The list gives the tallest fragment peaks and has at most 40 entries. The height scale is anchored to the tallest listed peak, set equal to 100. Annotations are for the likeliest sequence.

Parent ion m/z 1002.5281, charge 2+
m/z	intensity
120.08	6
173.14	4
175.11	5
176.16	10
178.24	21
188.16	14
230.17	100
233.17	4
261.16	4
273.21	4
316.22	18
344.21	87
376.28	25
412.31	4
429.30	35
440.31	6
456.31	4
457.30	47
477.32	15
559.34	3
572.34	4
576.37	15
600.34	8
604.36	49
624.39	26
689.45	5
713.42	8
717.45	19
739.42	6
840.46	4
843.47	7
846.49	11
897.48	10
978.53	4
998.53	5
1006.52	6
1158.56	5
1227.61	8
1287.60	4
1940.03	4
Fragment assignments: 230.17 = intact tag | 344.21 = b(1) | 604.36 = b(3) | 457.30 = b(2) | 429.30 = a(2) | 624.39 = y(3) | 376.28 = y(1) | 717.45 = b(4) | 316.22 = a(1) | 576.37 = a(3) | 477.32 = y(2) | 846.49 = b(5) | 897.48 = y(6) | 1006.52 = b(6) | 739.42 = y(4) | 689.45 = a(4) | 1158.56 = y(8) | 998.53 = y(7) | 1287.60 = y(9) | 840.46 = y(5) | 261.16 = internal IF | 233.17 = internal IF-CO | 978.53 = a(6)
Peptide call: [TMT6plex]-NIFIEC[Carbamidomethyl]TGTDFTK[TMT6plex]
Reliability: very strong
Alternative assignments: none
Modified residues: a TMT 6/10/11-plex tag on the N-terminus, carbamidomethylation on C6 and a TMT 6/10/11-plex tag on K13
Formula: C84[13C]8H144N18[15N]2O27S
Theoretical neutral mass: 2003.0440 Da
Share of listed intensity explained: 81%
Bond coverage: 12 of 12
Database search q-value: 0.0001
Source protein: Phenylalanine--tRNA ligase beta subunit (FARSB, Q9NSD9)
Location: 250-262
Organism: Homo sapiens
Observed mass: 2003.042 Da
Residues whose order the peaks leave open: none

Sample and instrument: Material from Homo sapiens was analysed. The sample: material: secretome (cell culture supernatant). enzyme=trypsin. The instrument used was Q Exactive.